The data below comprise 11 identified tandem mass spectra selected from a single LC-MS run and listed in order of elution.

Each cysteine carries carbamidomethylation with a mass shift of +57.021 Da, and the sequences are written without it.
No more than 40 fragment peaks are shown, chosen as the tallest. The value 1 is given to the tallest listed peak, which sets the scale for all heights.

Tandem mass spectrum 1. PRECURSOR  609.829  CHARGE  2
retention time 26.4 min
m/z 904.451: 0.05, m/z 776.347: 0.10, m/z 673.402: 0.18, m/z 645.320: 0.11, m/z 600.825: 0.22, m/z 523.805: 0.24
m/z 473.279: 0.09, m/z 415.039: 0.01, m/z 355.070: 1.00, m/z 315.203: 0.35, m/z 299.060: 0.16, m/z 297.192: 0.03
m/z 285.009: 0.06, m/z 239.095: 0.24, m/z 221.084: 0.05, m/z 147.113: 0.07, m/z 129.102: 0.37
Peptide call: GDTSGKVMKPAK (0.99)
Fragment annotation: {"y1 +K": 147.113, "y3 +PA": 315.203, "y6 +VMK": 673.402, "y9++ +SGK": 473.279, "y10++ +T": 523.805, "b7": 645.320, "b8 +M": 776.347, "b9 +K": 904.451, "y1-H2O": 129.102, "y3-H2O": 297.192, "precursor-H2O++": 600.825}

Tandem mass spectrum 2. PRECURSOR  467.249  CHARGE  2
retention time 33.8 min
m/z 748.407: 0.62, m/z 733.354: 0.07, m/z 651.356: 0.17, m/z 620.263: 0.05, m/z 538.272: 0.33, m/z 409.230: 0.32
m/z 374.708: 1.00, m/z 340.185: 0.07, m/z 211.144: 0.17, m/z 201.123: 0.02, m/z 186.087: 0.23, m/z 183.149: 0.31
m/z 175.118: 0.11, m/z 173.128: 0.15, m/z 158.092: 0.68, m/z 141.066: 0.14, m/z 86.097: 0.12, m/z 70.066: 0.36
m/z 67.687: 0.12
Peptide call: NAPIEPHR (0.99)
Fragment annotation: {"y1 +R": 175.118, "y3 +PH": 409.230, "y4 +E": 538.272, "y5 +I": 651.356, "y6 +P": 748.407, "y6++": 374.708, "b2 +NA": 186.087, "a2": 158.092, "int(PI-CO)": 183.149, "int(PI)": 211.144, "int(PIE)": 340.185, "immonium P": 70.066, "immonium L/I": 86.097}

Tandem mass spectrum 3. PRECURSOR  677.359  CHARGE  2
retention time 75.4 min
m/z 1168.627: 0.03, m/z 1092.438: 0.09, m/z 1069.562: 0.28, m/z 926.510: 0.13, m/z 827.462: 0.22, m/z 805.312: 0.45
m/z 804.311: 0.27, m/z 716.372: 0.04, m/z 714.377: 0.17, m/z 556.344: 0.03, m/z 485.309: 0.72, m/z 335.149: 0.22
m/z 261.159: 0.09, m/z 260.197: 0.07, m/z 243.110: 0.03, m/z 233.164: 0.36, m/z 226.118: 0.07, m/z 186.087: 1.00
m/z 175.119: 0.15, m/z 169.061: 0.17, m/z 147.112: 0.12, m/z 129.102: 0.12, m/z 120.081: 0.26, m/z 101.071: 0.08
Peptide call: GQVNQLNDPQLK (0.99)
Fragment annotation: {"y1 +K": 147.112, "y2 +L": 260.197, "y4 +PQ": 485.309, "y6 +ND": 714.377, "y7 +L": 827.462, "y9 +NQ": 1069.562, "y10 +V": 1168.627, "b2 +GQ": 186.087, "y1-H2O": 129.102, "b2-NH3": 169.061, "int(PQ)": 226.118, "int(NQ)": 243.110, "immonium Q": 101.071}

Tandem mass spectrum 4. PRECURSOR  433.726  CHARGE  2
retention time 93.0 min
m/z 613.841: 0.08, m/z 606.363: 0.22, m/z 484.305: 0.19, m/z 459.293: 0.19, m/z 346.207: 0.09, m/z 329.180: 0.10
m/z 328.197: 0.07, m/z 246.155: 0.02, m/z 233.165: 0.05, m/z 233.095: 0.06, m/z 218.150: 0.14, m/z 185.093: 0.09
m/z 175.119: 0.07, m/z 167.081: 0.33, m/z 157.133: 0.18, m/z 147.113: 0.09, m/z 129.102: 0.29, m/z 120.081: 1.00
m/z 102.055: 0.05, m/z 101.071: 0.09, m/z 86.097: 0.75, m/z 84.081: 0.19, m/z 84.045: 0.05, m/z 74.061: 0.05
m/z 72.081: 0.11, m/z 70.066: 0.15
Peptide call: EMFLQAK (0.99)
Fragment annotation: {"y1 +K": 147.113, "y2 +A": 218.150, "y3 +Q": 346.207, "y4 +L": 459.293, "y5 +F": 606.363, "y1-H2O": 129.102, "y3-H2O": 328.197, "y3-NH3": 329.180, "a1": 102.055, "a2": 233.095, "immonium E-H2O": 84.045, "immonium K-NH3": 84.081, "immonium L/I": 86.097, "immonium Q": 101.071, "immonium F": 120.081}

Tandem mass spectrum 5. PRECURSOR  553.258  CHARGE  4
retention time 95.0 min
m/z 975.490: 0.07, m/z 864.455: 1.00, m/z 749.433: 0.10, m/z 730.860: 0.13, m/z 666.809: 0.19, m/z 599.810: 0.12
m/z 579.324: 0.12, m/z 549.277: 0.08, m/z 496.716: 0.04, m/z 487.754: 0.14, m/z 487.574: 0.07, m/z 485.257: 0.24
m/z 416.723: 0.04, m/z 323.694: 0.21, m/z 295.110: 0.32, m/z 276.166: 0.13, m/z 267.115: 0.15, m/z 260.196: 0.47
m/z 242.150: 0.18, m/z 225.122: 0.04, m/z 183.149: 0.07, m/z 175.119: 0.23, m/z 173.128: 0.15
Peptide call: INHEMEEETQHADALMRR (0.90)
Fragment annotation: {"y1 +R": 175.119, "y5++": 323.694, "y7++ +AD": 416.723, "y8++ +H": 485.257, "y9++ +Q": 549.277, "y10++ +T": 599.810}

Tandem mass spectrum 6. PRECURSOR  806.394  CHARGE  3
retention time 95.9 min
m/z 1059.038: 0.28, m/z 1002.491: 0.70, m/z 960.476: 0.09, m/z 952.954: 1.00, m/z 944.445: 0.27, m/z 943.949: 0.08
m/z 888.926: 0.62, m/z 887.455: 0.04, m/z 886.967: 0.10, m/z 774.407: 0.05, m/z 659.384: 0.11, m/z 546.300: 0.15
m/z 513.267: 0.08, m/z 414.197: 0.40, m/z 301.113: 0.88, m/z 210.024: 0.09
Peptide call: DGQLVQGATRGDGTTGEDISANVR (0.90)
Fragment annotation: {"y5": 546.300, "y6 +I": 659.384, "y7 +D": 774.407, "y9 +GE": 960.476, "y18++": 888.926, "y19++ +Q": 952.954, "y20++ +V": 1002.491, "y21++ +L": 1059.038, "b3 +DGQ": 301.113, "b4 +L": 414.197, "b5 +V": 513.267, "y19-H2O++": 943.949, "y19-NH3++": 944.445}

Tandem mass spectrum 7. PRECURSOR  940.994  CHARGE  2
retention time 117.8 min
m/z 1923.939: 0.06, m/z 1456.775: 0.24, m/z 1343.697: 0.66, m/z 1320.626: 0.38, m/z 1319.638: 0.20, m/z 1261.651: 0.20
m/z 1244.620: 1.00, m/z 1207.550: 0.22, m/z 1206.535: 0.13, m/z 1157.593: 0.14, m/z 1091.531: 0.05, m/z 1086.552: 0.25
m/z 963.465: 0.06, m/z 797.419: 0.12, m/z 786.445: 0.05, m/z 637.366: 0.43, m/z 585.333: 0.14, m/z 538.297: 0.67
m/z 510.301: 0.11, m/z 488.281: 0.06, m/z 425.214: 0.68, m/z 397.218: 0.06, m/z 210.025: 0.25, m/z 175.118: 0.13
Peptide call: SSLHLVSAGQDQAVALER (0.99)
Fragment annotation: {"y1 +R": 175.118, "y4 +ALE": 488.281, "y7 +QAV": 786.445, "y10 +GQD": 1086.552, "y11 +A": 1157.593, "y12 +S": 1244.620, "y13 +V": 1343.697, "y14 +L": 1456.775, "y15++ +H": 797.419, "b4": 425.214, "b5 +L": 538.297, "b6 +V": 637.366, "a4": 397.218, "a5": 510.301}

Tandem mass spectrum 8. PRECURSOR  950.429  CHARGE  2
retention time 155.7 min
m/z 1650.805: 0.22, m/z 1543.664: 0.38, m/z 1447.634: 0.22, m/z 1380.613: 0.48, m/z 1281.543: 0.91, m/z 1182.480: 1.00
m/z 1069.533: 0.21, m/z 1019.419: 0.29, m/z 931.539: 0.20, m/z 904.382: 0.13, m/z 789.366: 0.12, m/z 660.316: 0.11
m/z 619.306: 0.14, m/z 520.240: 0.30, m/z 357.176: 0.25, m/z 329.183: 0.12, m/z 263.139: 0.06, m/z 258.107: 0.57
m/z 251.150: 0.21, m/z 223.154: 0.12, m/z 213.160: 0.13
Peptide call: ADAVYVVYDDEGGGWAGR (0.99)
Fragment annotation: {"y7": 660.316, "y8 +E": 789.366, "y9 +D": 904.382, "y10 +D": 1019.419, "y11 +Y": 1182.480, "y12 +V": 1281.543, "y13 +V": 1380.613, "y14 +Y": 1543.664, "b3 +ADA": 258.107, "b4 +V": 357.176, "b5 +Y": 520.240, "b6 +V": 619.306, "a4": 329.183, "int(VY)": 263.139}

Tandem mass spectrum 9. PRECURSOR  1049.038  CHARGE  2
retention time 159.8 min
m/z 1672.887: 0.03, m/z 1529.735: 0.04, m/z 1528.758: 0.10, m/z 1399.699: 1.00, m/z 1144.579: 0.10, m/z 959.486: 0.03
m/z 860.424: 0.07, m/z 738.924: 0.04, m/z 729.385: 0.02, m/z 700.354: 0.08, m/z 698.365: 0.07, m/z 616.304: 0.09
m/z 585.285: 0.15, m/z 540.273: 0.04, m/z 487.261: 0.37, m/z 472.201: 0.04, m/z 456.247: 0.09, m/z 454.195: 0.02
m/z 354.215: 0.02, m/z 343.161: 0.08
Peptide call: ILGGDLEPSAGQVMLEPNTR (0.90)
Fragment annotation: {"y4": 487.261, "y5 +E": 616.304, "y6 +L": 729.385, "y7 +M": 860.424, "y8 +V": 959.486, "y10 +GQ": 1144.579, "y13 +PSA": 1399.699, "y13++": 700.354, "y14 +E": 1528.758, "b5": 456.247, "b7 +LE": 698.365, "int(LGGD)": 343.161, "int(PSAGQV)": 540.273}

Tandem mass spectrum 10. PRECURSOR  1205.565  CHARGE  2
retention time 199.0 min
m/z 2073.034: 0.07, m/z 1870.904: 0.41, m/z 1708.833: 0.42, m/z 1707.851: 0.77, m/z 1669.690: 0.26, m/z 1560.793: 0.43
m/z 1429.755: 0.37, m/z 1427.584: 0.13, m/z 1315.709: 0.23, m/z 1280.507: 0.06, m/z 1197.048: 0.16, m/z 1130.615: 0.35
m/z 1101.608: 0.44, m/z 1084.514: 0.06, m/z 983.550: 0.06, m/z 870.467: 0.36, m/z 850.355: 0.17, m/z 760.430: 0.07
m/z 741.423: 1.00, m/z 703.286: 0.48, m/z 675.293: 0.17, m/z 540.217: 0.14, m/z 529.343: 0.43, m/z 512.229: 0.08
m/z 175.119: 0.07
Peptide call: IECHYFMNNAFLEPDQLIR (0.99)
Fragment annotation: {"y1 +R": 175.119, "y4 +QLI": 529.343, "y6 +PD": 741.423, "y7 +E": 870.467, "y8 +L": 983.550, "y9 +F": 1130.615, "y11 +NA": 1315.709, "y12 +N": 1429.755, "y13 +M": 1560.793, "y14 +F": 1707.851, "y15 +Y": 1870.904, "y17++ +CH": 1084.514, "b4": 540.217, "b5 +Y": 703.286, "b6 +F": 850.355, "b10": 1280.507, "b11 +F": 1427.584, "b13 +LE": 1669.690, "a4": 512.229, "a5": 675.293, "precursor-NH3++": 1197.048}

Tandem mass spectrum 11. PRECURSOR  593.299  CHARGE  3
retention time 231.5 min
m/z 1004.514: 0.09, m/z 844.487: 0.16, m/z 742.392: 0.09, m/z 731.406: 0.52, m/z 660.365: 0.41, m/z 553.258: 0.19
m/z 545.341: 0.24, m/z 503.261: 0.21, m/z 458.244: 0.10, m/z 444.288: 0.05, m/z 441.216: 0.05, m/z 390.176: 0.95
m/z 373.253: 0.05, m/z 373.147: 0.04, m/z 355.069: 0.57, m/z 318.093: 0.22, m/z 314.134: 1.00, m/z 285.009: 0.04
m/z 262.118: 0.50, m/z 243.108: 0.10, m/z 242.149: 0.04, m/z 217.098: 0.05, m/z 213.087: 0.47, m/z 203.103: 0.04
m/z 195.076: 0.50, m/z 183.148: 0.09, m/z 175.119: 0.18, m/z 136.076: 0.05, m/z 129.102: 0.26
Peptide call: DSDMVLLCLADTAVVR (0.99)
Fragment annotation: {"y1 +R": 175.119, "y3 +VV": 373.253, "y4 +A": 444.288, "y5 +T": 545.341, "y6 +D": 660.365, "y7 +A": 731.406, "y8 +L": 844.487, "y9 +C": 1004.514, "b3 +DSD": 318.093, "int(LCLA)": 458.244}

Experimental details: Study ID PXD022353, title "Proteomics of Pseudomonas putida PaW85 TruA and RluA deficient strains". Derived from Pseudomonas putida KT2440. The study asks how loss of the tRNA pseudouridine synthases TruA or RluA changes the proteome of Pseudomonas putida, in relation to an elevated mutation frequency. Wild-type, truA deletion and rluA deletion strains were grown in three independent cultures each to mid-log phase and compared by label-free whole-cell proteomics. Recorded for this sample: strain: PaW85 (KT2440 isogenic); material: whole cells; genotype: wild type; medium: M9 glucose + casamino acids; time: mid-log phase. The enzyme used for digestion was trypsin. Instrument = LTQ Orbitrap XL.